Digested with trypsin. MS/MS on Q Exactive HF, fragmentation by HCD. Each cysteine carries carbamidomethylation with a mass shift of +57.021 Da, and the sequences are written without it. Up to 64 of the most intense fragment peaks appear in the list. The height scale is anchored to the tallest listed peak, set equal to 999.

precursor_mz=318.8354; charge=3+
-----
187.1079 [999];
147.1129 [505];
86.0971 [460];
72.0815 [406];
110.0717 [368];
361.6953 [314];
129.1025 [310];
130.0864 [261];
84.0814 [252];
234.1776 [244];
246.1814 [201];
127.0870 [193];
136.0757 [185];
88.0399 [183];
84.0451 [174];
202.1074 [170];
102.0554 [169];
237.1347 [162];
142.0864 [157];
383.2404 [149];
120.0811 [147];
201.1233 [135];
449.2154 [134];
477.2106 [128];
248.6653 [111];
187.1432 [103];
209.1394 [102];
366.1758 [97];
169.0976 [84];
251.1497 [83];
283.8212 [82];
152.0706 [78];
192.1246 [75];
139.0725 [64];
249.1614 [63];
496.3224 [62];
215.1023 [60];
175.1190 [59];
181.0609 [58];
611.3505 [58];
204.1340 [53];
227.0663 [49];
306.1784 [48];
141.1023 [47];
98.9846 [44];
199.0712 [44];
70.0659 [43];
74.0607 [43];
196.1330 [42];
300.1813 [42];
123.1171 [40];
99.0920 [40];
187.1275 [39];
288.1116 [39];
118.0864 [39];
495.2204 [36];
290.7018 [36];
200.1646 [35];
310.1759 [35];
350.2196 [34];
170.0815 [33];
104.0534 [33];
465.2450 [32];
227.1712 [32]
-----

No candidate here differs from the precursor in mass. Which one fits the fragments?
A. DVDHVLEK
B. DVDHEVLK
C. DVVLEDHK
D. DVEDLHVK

D.

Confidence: 99%
Marked peaks: immonium V 72.0815, y1²⁺ 74.0607, immonium E-H2O 84.0451, immonium K-NH3 84.0814, immonium L/I 86.0971, a1 88.0399, immonium E 102.0554, immonium H 110.0717, y1-H2O 129.1025, y1-NH3 130.0864, y1 147.1129, a2 187.1079, y3²⁺ 192.1246, HV-CO internal 209.1394, b2 215.1023, HV internal 237.1347, y2 246.1814, y4²⁺ 248.6653, LH internal 251.1497, y5²⁺ 306.1784, LHV internal 350.2196, y6-H2O²⁺ 361.6953, DLH internal 366.1758, y3 383.2404, DLHV internal 465.2450, EDLH internal 495.2204, y4 496.3224, y5 611.3505